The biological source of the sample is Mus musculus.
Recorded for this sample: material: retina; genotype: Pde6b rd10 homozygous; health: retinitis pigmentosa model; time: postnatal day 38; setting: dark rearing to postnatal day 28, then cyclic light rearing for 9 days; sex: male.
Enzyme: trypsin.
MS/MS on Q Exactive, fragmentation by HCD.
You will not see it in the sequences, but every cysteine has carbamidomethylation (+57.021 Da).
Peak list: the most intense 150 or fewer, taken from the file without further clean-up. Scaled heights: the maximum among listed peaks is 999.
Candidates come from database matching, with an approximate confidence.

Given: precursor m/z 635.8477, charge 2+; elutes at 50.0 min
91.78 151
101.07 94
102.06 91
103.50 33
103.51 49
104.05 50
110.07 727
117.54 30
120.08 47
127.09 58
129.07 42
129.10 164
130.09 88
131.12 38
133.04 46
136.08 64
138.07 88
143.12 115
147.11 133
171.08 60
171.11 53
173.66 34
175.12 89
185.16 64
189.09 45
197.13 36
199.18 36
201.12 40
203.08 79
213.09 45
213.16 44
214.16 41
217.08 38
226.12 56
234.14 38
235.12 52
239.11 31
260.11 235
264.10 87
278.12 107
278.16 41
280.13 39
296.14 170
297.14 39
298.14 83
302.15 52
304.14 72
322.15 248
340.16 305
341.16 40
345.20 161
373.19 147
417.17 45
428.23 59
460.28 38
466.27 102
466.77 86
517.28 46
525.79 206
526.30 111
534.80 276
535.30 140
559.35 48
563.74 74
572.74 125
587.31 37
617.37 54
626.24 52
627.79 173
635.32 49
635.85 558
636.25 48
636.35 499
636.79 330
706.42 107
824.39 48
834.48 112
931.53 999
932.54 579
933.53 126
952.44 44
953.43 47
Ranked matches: {"TTHPQFVIATR": "99%"}
Formula: C57H91N17O16; Theoretical neutral mass: 1269.6830 Da; Error: -1.7 ppm; Bonds covered: 6 of 10; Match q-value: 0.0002; Source protein: 5,6-dihydroxyindole-2-carboxylic acid oxidase (Tyrp1, P07147); Residues: 154-164; Residues the ladder does not order: V7-T10
Explained peaks: 101.07 is imm(Q), 110.07 is imm(H), 120.08 is imm(F), 175.12 is y1+, 185.16 is VI-CO internal, 213.16 is VI internal, 226.12 is PQ internal, 235.12 is HP internal, 239.11 is TH internal, 322.15 is b3-H2O+, 340.16 is b3+, 341.16 is b3+ isotope, 466.27 is y8++, 466.77 is y8++ isotope, 525.79 is y9-H2O++, 526.30 is y9-H2O++ isotope, 534.80 is y9++, 535.30 is y9++ isotope, 559.35 is y5+, 635.85 is precursor++, 636.35 is precursor++ isotope, 706.42 is y6+, 834.48 is y7+, 931.53 is y8+, 932.54 is y8+ isotope, 933.53 is y8+ 2nd isotope